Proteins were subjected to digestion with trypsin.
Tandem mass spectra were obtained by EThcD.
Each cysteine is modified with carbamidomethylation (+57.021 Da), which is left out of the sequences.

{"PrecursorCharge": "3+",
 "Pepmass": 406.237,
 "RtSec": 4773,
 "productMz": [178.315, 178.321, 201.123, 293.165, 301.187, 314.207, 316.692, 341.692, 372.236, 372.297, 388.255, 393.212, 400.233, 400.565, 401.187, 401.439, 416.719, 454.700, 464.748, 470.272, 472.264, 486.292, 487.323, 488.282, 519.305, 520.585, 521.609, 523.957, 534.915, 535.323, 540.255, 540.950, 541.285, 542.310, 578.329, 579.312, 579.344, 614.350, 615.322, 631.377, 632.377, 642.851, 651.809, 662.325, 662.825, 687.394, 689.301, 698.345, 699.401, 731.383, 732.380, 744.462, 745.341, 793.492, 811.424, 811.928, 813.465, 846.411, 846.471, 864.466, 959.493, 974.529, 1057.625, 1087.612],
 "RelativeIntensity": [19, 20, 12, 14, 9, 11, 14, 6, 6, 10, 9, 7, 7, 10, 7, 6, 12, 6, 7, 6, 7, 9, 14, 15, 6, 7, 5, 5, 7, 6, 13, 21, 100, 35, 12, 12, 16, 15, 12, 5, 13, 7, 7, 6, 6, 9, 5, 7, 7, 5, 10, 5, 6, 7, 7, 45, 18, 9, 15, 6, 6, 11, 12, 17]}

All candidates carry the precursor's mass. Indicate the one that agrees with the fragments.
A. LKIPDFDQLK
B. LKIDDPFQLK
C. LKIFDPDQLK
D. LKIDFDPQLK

Answer: B

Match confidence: confident
Peak labels: 1087.612 = c(9); 846.471 = c(7); 293.165 = b(5)++; 487.323 = c(4); 316.692 = y(5)++; 632.377 = y(5); 974.529 = c(8); 400.565 = precursor-H2O+++ 13C; 372.297 = c(3); 388.255 = y(3); 846.411 = z(7); 400.233 = precursor-H2O+++; 699.401 = c(6); 535.323 = y(4); 341.692 = b(6)++; 959.493 = z(8); 519.305 = z(4); 372.236 = z(3); 731.383 = z(6)